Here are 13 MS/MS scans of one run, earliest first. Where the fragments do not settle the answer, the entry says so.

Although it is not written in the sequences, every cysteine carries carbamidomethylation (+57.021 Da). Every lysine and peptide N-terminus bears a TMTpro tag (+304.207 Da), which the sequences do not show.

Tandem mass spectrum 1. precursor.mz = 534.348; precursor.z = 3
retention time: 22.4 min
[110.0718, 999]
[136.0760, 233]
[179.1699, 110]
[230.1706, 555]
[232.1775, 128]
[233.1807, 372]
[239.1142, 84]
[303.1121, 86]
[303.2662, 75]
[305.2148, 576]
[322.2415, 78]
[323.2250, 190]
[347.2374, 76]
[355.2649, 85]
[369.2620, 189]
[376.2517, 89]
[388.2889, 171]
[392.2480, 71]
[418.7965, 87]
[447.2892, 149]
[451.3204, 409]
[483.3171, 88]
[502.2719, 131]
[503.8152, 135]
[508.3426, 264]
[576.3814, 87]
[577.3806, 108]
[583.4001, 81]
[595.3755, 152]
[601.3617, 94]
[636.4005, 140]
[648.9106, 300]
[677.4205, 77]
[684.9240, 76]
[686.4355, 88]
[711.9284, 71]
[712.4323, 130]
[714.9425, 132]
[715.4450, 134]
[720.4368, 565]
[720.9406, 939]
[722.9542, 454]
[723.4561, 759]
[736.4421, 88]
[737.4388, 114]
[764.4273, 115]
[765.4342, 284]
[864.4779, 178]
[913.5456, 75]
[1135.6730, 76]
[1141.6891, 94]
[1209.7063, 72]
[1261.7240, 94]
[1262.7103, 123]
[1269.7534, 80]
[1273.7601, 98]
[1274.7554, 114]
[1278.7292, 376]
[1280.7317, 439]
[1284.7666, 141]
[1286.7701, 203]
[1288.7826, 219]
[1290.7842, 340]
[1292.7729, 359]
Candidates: no reliable match

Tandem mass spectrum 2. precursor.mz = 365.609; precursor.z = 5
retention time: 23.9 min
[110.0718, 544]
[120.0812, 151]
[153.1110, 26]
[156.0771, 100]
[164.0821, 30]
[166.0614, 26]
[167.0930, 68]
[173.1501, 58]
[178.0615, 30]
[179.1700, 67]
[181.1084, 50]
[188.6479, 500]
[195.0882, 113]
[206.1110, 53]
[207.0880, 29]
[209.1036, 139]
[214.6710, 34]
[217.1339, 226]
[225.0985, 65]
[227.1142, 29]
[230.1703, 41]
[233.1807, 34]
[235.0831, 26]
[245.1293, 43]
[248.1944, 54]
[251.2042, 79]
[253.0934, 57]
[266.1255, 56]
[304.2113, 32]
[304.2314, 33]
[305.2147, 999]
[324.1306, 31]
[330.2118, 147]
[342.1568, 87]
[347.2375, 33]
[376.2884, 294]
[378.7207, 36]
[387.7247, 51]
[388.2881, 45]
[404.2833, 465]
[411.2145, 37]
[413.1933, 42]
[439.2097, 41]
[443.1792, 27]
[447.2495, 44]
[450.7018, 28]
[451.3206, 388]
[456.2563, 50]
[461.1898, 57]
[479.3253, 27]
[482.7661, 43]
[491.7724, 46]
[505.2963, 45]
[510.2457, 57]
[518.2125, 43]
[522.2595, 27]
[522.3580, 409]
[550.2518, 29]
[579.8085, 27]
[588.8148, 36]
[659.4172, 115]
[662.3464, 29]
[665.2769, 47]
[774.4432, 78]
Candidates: {"VPFGHAHN[Deamidated]HAK": 0.99}
Assigned peaks: y1 +K (451.3206) | y2 +A (522.3580) | y3 +H (659.4172) | y3^2+ (330.2118) | y4 +N[Deamidated] (774.4432) | y4^2+ (387.7247) | y5^2+ +H (456.2563) | y6^2+ +A (491.7724) | y8^2+ +GH (588.8148) | y9^2+ +F (662.3464) | b1 +V (404.2833) | a1 (376.2884) | int. GH-CO (167.0930) | int. HA-CO (181.1084) | int. GH (195.0882) | int. HA (209.1036) | int. PF-CO (217.1339) | int. HN[Deamidated]-CO (225.0985) | int. PF (245.1293) | int. HN[Deamidated] (253.0934) | int. GHA (266.1255) | int. AHN[Deamidated] (324.1306) | int. FGH (342.1568) | int. FGHA (413.1933) | int. PFGH (439.2097) | int. HAHN[Deamidated] (461.1898) | int. PFGHA (510.2457) | Imm-H (110.0718) | Imm-F (120.0812) | tag ion (305.2147)

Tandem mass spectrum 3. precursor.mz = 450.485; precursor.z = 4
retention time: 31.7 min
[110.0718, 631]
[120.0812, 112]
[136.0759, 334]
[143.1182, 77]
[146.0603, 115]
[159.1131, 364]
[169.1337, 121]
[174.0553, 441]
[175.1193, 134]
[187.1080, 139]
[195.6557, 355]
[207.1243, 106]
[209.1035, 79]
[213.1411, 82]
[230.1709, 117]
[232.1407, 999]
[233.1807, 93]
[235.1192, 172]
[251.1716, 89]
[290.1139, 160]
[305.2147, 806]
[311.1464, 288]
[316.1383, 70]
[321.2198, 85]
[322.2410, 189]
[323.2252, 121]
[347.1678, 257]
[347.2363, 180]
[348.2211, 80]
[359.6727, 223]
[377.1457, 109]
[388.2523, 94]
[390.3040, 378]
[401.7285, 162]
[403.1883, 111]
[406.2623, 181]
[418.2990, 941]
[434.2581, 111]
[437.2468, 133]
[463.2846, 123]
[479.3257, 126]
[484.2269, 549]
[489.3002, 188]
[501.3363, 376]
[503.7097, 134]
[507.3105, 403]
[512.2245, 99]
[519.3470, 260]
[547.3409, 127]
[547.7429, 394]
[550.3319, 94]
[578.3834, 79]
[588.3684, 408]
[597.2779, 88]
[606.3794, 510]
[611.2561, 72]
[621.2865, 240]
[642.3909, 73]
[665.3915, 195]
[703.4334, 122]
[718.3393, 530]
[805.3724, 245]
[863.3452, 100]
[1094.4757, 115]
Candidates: {"ITSVAW[Dioxidation]SPHHDGR": 0.90}
Assigned peaks: y1 +R (175.1193) | y2 +G (232.1407) | y3 +D (347.1678) | y4 +H (484.2269) | y5 +H (621.2865) | y5^2+ (311.1464) | y6 +P (718.3393) | y6^2+ (359.6727) | y7 +S (805.3724) | y7^2+ (403.1883) | y8^2+ +W[Dioxidation] (512.2245) | y9 +A (1094.4757) | y9^2+ (547.7429) | y10^2+ +V (597.2779) | b1 +I (418.2990) | b2 +T (519.3470) | b3 +S (606.3794) | y8-NH3^2+ (503.7097) | b2-H2O (501.3363) | b3-H2O (588.3684) | a1 (390.3040) | a3 (578.3834) | int. SV-CO (159.1131) | int. SV (187.1080) | int. PH-CO (207.1243) | int. PH (235.1192) | int. AW[Dioxidation] (290.1139) | int. AW[Dioxidation]S (377.1457) | Imm-H (110.0718) | tag ion (305.2147)

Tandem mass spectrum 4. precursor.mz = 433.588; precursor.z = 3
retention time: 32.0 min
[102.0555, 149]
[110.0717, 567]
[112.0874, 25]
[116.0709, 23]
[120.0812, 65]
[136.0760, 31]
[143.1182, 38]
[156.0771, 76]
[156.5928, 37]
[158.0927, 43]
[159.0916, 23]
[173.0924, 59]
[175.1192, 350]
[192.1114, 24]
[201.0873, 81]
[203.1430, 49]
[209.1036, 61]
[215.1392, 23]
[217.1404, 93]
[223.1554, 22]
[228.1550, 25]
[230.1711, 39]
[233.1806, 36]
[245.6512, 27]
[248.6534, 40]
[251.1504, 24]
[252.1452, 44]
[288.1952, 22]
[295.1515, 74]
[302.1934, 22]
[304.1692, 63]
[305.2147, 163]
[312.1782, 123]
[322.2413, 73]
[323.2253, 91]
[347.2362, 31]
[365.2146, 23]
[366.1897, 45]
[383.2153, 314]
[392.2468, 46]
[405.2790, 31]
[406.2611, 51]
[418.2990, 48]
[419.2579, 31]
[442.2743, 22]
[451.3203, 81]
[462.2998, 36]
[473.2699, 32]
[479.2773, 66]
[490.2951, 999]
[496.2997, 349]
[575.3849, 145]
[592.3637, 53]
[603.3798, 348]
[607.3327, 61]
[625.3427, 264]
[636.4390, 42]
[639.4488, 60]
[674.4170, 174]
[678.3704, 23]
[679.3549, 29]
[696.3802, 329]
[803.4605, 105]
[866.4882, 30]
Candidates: {"QGLAELAHR": 0.99}
Assigned peaks: y1 +R (175.1192) | y2 +H (312.1782) | y2^2+ (156.5928) | y3 +A (383.2153) | y3^2+ (192.1114) | y4 +L (496.2997) | y4^2+ (248.6534) | y5 +E (625.3427) | y6 +A (696.3802) | y8 +GL (866.4882) | b2 +QG (490.2951) | b3 +L (603.3798) | b4 +A (674.4170) | b5 +E (803.4605) | y1-NH3 (158.0927) | y2-NH3 (295.1515) | y3-NH3 (366.1897) | y4-NH3 (479.2773) | y5-H2O (607.3327) | y5-H2O^2+ (304.1692) | y6-H2O (678.3704) | y6-NH3 (679.3549) | b2-NH3 (473.2699) | a1 (405.2790) | a2 (462.2998) | a3 (575.3849) | int. AE-CO (173.0924) | int. AE (201.0873) | int. AH (209.1036) | Imm-E (102.0555) | Imm-H (110.0717) | Imm-R-NH3 (112.0874) | tag ion (305.2147)

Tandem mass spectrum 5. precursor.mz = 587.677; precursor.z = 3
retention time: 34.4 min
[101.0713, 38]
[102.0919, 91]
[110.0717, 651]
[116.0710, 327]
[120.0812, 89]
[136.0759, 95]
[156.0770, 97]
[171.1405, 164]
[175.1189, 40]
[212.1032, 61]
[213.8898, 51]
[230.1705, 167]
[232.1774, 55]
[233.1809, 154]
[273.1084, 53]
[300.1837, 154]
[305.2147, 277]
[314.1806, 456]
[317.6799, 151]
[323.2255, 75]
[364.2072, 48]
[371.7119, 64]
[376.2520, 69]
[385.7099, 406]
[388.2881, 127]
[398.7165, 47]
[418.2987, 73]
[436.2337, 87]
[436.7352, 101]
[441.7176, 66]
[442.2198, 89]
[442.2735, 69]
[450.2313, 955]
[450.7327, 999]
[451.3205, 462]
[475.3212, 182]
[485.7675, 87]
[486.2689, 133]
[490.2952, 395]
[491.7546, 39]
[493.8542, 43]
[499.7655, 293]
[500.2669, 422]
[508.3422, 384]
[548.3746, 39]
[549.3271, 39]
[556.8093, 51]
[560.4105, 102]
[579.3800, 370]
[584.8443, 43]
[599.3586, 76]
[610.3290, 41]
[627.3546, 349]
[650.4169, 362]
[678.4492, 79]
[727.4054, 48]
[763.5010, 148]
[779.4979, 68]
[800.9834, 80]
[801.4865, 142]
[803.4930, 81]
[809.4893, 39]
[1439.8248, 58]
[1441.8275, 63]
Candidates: {"ANHE[Methyl]EVLAAGK": 0.85}
Assigned peaks: y1 +K (451.3205) | y2 +G (508.3422) | y3 +A (579.3800) | y4 +A (650.4169) | y5 +L (763.5010) | b1 +A (376.2520) | b2 +N (490.2952) | b3 +H (627.3546) | b3^2+ (314.1806) | b4^2+ +E[Methyl] (385.7099) | b5^2+ +E (450.2313) | b6^2+ +V (499.7655) | b3-NH3 (610.3290) | b5-NH3^2+ (441.7176) | a3 (599.3586) | int. E[Methyl]E (273.1084) | Imm-H (110.0717) | tag ion (305.2147) | b5^2+ isotope (450.7327)

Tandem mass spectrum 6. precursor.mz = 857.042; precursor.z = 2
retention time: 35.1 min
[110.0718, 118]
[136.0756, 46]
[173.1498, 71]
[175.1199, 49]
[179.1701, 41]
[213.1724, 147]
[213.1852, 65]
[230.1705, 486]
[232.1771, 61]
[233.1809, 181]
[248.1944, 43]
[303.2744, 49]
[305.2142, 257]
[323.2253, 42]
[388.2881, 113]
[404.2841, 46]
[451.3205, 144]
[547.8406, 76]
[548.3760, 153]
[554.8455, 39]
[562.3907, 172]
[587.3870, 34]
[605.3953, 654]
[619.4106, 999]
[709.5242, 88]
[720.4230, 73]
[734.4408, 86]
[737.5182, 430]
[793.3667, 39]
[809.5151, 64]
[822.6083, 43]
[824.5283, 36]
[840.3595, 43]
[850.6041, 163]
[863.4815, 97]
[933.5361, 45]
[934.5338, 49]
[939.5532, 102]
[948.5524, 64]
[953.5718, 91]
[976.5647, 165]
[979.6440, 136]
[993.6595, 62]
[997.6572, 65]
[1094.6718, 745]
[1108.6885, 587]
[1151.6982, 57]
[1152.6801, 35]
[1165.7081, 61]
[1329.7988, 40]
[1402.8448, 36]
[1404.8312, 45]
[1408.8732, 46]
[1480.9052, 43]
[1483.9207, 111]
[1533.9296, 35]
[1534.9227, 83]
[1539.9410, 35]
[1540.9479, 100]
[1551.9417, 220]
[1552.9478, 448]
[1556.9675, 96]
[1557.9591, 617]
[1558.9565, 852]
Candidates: unassigned

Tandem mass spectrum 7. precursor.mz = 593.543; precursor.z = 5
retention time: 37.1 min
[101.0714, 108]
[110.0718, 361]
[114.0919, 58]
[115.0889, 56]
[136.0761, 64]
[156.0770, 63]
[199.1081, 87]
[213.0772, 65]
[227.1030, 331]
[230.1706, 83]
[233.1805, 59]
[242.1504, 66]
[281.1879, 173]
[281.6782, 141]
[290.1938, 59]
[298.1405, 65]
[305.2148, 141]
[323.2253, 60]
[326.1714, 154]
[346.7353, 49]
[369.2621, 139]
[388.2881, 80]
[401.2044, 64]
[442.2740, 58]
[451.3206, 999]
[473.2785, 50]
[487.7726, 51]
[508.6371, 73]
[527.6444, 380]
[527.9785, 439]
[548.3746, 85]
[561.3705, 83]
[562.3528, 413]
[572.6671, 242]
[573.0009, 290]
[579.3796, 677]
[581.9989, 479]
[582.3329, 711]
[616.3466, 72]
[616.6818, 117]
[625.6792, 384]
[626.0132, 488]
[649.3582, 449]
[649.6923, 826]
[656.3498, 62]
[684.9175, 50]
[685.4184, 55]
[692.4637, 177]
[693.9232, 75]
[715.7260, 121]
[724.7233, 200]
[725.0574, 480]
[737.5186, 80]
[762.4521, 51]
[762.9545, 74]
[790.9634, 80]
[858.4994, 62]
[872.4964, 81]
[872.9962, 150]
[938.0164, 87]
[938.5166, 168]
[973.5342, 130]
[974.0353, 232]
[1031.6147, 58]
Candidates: {"KPHASVGTHGYMAPEVLQK as its M+1 isotope": 0.99}
Assigned peaks: y1 +K (451.3206) | y2 +Q (579.3796) | y2^2+ (290.1938) | y3 +L (692.4637) | y3^2+ (346.7353) | b1 +K (737.5186) | b1^2+ (369.2621) | b8^2+ (693.9232) | b9^2+ +H (762.4521) | b9^3+ (508.6371) | b10^2+ +G (790.9634) | b10^3+ (527.6444) | b11^2+ +Y (872.4964) | b11^3+ (581.9989) | b12^2+ +M (938.0164) | b12^3+ (625.6792) | b13^2+ +A (973.5342) | b13^3+ (649.3582) | b15^3+ +PE (724.7233) | y2-H2O (561.3705) | y2-NH3 (562.3528) | y2-NH3^2+ (281.6782) | b8-H2O^2+ (684.9175) | int. PE-CO (199.1081) | int. PE (227.1030) | int. LQ (242.1504) | int. APE (298.1405) | int. PEV (326.1714) | Imm-Q (101.0714) | Imm-H (110.0718) | Imm-Y (136.0761) | tag ion (305.2148) | b10^3+ isotope (527.9785) | b11^3+ isotope (582.3329) | b12^3+ isotope (626.0132) | b13^3+ isotope (649.6923) | b8-H2O^2+ isotope (685.4184) | b15^3+ isotope (725.0574) | b9^2+ isotope (762.9545) | b11^2+ isotope (872.9962) | b12^2+ isotope (938.5166) | b13^2+ isotope (974.0353)

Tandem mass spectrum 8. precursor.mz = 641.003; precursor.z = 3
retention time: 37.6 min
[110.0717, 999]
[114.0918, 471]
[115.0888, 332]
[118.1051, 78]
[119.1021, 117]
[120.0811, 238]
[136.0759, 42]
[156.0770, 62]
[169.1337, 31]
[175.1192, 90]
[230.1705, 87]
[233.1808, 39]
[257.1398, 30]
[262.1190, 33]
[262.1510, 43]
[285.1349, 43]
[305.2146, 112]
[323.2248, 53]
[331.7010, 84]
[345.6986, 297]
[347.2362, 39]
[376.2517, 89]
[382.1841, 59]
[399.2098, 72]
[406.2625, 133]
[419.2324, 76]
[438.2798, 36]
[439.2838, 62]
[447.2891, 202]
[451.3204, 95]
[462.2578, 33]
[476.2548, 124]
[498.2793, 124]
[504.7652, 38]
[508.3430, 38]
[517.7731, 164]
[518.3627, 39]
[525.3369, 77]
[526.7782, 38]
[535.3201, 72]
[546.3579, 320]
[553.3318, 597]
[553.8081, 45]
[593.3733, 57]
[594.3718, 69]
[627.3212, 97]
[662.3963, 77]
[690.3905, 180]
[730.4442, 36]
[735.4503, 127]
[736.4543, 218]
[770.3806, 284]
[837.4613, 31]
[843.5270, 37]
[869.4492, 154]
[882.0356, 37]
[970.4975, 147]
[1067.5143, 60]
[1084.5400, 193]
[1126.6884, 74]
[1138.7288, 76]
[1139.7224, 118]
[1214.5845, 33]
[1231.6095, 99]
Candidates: {"TFHFNTVE[Methyl]EVHSR": 0.85}
Assigned peaks: y1 +R (175.1192) | y2 +S (262.1510) | y3 +H (399.2098) | y4 +V (498.2793) | y5 +E (627.3212) | y6 +E[Methyl] (770.3806) | y7 +V (869.4492) | y8 +T (970.4975) | y9 +N (1084.5400) | y10 +F (1231.6095) | b1 +T (406.2625) | b2 +F (553.3318) | b3 +H (690.3905) | b3^2+ (345.6986) | b4 +F (837.4613) | b4^2+ (419.2324) | b5^2+ +N (476.2548) | b6^2+ +T (526.7782) | y3-NH3 (382.1841) | y9-NH3 (1067.5143) | y10-NH3 (1214.5845) | b2-H2O (535.3201) | b6-H2O^2+ (517.7731) | a2 (525.3369) | a3 (662.3963) | int. FH-CO (257.1398) | int. FN (262.1190) | int. FH (285.1349) | Imm-H (110.0717) | Imm-F (120.0811) | tag ion (305.2146)

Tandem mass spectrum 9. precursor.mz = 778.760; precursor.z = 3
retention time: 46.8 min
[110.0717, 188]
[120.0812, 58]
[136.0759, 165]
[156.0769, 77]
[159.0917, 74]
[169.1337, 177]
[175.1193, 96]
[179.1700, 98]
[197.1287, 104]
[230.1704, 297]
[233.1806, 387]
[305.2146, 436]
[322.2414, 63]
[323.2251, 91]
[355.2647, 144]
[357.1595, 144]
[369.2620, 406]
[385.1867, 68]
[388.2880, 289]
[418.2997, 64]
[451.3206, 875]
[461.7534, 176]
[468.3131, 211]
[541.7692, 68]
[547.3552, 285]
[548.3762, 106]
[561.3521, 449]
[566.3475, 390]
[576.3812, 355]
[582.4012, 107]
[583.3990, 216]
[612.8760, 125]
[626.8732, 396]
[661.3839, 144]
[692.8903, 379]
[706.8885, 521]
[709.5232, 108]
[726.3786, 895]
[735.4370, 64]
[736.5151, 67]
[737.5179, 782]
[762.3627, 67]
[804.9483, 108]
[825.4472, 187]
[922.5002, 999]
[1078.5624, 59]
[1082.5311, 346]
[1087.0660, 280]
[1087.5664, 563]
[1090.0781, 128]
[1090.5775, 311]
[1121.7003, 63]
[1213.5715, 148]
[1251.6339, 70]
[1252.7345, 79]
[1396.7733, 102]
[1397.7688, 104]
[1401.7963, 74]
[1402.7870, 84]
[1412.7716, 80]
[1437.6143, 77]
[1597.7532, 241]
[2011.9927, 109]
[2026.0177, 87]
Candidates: {"KPTWMCPVCDK": 0.99}
Assigned peaks: y1 +K (451.3206) | y2 +D (566.3475) | y3 +C (726.3786) | y4 +V (825.4472) | y5 +P (922.5002) | y5^2+ (461.7534) | y6 +C (1082.5311) | y6^2+ (541.7692) | y7 +M (1213.5715) | y10 +PTW (1597.7532) | b1 +K (737.5179) | b1^2+ (369.2620) | b3^2+ +PT (468.3131) | b4 +W (1121.7003) | b4^2+ (561.3521) | b5 +M (1252.7345) | b5^2+ (626.8732) | b6 +C (1412.7716) | b6^2+ (706.8885) | b8^2+ +PV (804.9483) | a1 (709.5232) | int. PV-CO (169.1337) | int. PV (197.1287) | int. CPV (357.1595) | int. PTW (385.1867) | Imm-W (159.0917) | tag ion (305.2146)

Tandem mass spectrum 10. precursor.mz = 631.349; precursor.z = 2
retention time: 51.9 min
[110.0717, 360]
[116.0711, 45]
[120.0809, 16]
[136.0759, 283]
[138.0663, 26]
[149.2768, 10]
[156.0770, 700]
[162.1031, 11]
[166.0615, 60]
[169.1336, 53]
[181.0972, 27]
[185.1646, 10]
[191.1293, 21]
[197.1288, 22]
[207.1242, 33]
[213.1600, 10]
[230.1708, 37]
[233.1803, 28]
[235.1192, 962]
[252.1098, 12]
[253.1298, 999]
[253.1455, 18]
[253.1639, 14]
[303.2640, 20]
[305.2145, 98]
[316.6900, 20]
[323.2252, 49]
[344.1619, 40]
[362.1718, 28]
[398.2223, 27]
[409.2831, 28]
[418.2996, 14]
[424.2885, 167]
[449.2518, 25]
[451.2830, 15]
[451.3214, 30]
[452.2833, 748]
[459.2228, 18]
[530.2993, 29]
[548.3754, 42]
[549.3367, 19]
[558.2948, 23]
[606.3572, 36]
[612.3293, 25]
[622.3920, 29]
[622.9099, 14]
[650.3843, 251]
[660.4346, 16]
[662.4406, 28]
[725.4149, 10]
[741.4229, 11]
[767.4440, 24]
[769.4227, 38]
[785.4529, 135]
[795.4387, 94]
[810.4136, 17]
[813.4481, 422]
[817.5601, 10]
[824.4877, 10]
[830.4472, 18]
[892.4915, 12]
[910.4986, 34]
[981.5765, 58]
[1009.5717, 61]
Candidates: {"FPTYPVPH": 0.99}
Assigned peaks: y1 +H (156.0770) | y2 +P (253.1298) | y4 +PV (449.2518) | y7 +PTY (810.4136) | b1 +F (452.2833) | b2 +P (549.3367) | b3 +T (650.3843) | b4 +Y (813.4481) | b5 +P (910.4986) | b6 +V (1009.5717) | y1-H2O (138.0663) | y2-H2O (235.1192) | b4-H2O (795.4387) | b5-H2O (892.4915) | a1 (424.2885) | a3 (622.3920) | a4 (785.4529) | a6 (981.5765) | int. PV-CO (169.1336) | int. PV (197.1288) | int. PTY-H2O (344.1619) | int. PTY (362.1718) | int. PTYP (459.2228) | int. PTYPV (558.2948) | Imm-H (110.0717) | Imm-F (120.0809) | Imm-Y (136.0759) | tag ion (305.2145)

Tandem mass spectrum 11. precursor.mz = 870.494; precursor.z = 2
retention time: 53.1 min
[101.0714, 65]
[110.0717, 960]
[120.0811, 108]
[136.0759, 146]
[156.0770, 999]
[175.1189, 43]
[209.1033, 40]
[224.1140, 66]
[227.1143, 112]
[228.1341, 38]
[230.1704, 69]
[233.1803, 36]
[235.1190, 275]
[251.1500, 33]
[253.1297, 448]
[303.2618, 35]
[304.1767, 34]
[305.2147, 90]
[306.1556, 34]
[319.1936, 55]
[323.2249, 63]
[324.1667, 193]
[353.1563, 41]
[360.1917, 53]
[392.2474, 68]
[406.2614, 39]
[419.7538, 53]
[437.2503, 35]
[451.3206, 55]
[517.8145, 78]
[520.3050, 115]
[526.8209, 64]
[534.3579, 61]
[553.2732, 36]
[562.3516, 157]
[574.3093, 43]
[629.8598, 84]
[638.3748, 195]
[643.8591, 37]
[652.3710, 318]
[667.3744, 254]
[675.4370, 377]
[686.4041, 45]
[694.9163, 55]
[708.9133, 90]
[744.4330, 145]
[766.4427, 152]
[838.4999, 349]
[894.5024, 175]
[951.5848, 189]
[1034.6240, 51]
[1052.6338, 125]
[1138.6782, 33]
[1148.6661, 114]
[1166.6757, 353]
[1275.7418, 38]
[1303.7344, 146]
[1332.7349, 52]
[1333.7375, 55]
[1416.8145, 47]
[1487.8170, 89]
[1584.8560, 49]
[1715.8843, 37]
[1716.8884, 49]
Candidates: {"SGLIYLTNHIAPH": 0.99}
Assigned peaks: y1 +H (156.0770) | y2 +P (253.1297) | y3 +A (324.1667) | y4 +I (437.2503) | y5 +H (574.3093) | b1 +S (392.2474) | b3 +GL (562.3516) | b4 +I (675.4370) | b5 +Y (838.4999) | b6 +L (951.5848) | b7 +T (1052.6338) | b8 +N (1166.6757) | b9 +H (1303.7344) | b9^2+ (652.3710) | b10 +I (1416.8145) | b10^2+ (708.9133) | b11^2+ +A (744.4330) | y2-H2O (235.1190) | y3-H2O (306.1556) | b7-H2O (1034.6240) | b8-H2O (1148.6661) | b9-NH3^2+ (643.8591) | a3 (534.3579) | a8 (1138.6782) | a9 (1275.7418) | int. HI (251.1500) | int. TNH (353.1563) | Imm-H (110.0717) | Imm-Y (136.0759) | tag ion (305.2147)

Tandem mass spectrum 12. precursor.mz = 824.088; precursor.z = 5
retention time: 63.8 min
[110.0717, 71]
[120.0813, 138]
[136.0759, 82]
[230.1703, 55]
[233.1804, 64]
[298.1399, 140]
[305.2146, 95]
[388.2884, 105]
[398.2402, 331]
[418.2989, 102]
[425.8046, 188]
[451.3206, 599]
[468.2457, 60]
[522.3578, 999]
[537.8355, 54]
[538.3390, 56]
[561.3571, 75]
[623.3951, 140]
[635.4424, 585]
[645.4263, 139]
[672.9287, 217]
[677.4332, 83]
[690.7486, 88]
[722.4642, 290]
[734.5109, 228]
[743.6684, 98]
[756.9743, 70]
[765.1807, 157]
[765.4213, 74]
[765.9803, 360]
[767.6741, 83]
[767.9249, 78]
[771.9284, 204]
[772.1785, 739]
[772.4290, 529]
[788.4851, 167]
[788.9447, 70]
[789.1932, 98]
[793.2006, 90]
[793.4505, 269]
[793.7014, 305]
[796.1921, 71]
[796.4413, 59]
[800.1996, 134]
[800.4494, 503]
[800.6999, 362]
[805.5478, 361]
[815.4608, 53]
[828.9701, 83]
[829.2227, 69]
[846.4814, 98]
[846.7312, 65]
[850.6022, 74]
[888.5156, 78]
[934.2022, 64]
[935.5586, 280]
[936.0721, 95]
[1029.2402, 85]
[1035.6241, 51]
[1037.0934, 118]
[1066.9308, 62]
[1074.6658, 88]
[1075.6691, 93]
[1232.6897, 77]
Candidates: {"LKPPSNVVSPLEQALSQHGAHGNNLIAVLAK as its M+1 isotope": 0.85}
Assigned peaks: y1 +K (451.3206) | y2 +A (522.3578) | y3 +L (635.4424) | y4 +V (734.5109) | y5 +A (805.5478) | b1 +L (418.2989) | b2 +K (850.6022) | b2^2+ (425.8046) | b6^2+ (623.3951) | b7^2+ +V (672.9287) | b8^2+ +V (722.4642) | b9^2+ +S (765.9803) | b9-H2O^2+ (756.9743) | int. PLEQ (468.2457) | Imm-H (110.0717) | tag ion (305.2146)

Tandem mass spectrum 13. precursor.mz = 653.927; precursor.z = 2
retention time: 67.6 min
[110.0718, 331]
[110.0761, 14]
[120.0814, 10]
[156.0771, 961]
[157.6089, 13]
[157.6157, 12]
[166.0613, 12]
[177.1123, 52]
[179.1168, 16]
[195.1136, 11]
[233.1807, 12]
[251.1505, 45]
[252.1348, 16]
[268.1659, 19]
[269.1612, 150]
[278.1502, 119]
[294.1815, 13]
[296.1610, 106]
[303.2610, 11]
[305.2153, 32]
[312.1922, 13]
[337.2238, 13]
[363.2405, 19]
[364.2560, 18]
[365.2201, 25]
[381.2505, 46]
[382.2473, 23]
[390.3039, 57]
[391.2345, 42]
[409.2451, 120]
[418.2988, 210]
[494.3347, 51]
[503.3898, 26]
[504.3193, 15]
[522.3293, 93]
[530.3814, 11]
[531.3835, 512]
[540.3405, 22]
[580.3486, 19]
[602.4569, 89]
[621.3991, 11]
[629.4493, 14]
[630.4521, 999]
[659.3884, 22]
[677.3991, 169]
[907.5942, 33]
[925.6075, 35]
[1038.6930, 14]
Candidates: {"LLVPPTLLH": 0.99}
Assigned peaks: y1 +H (156.0771) | y2 +L (269.1612) | y3 +L (382.2473) | y5 +PT (580.3486) | y6 +P (677.3991) | b1 +L (418.2988) | b2 +L (531.3835) | b3 +V (630.4521) | b6 +PPT (925.6075) | b7 +L (1038.6930) | y2-H2O (251.1505) | y6-H2O (659.3884) | b6-H2O (907.5942) | a1 (390.3039) | a2 (503.3898) | a3 (602.4569) | int. PP (195.1136) | int. PPT-H2O (278.1502) | int. VPP (294.1815) | int. PPT (296.1610) | int. PTL (312.1922) | int. PPTL (409.2451) | int. PPTLL (522.3293) | Imm-H (110.0718) | tag ion (305.2153)

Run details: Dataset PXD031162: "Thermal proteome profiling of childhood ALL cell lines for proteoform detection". Species: Homo sapiens. Thermal proteome profiling of 20 childhood B cell precursor acute lymphoblastic leukemia cell lines was used to detect functional proteoform groups from peptide melting curves and to link proteoform thermal stability to drug sensitivity. Each TMTpro 16-plex set combines eight heating temperatures (41–63 °C) of two cell lines and was deeply fractionated by HiRIEF before LC-MS/MS. Sample details: material: cells; health: childhood B cell precursor acute lymphoblastic leukemia; extract: soluble protein after heat treatment; fraction: 55. enzyme=trypsin. Fragmentation: HCD; instrument: Q Exactive HF.